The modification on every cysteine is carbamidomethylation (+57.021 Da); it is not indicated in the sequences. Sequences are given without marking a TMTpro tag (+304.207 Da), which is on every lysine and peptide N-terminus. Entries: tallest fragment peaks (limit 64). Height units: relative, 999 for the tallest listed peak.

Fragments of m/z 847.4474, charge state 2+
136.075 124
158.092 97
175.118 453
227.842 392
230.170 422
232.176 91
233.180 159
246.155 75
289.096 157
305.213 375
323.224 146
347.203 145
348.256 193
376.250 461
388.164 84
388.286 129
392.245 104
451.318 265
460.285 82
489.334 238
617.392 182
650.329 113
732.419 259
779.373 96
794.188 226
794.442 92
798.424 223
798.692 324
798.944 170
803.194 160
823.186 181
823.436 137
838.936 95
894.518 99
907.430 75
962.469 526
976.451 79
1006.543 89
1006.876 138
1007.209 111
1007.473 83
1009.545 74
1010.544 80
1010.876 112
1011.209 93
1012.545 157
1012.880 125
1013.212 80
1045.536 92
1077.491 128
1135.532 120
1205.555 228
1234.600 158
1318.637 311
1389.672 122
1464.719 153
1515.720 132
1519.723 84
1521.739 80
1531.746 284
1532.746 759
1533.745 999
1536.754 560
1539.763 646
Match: AIQDDCQVITAR
Probability: 0.99
Monoisotopic mass: 1692.8790 Da
Precursor error: +0.8 ppm
Share of listed intensity explained: 32%
Cleavages seen: 10 of 11
Source protein: Vacuolar protein sorting-associated protein 51 homolog (VPS51, Q9UID3)
Taxon: Homo sapiens
Precursor neutral mass: 1692.880 Da
Residues the ladder does not order: D5-C6
Fragment ions: y8 at 962.469, b1 at 376.250, y1 at 175.118, cleaved tag at 305.213, y11 at 1318.637, b4 at 732.419, b2 at 489.334, y10 at 1205.555, a1 at 348.256, b3 at 617.392, b8 at 1234.600, y3 at 347.203, y9 at 1077.491, b7 at 1135.532, y1-NH3 at 158.092, precursor-NH3++ at 838.936, CQV internal at 388.164, b6 at 1007.473, y4 at 460.285, y2 at 246.155

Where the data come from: Sampled organism(s): Homo sapiens. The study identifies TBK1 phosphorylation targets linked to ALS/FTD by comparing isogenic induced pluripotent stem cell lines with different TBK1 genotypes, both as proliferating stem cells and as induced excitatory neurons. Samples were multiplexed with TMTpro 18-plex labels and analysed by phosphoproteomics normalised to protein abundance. Sample details: method: TMTpro 18-plex, Orbitrap HCD MS2. The proteins were cleaved with trypsin. Fragmentation mode: HCD.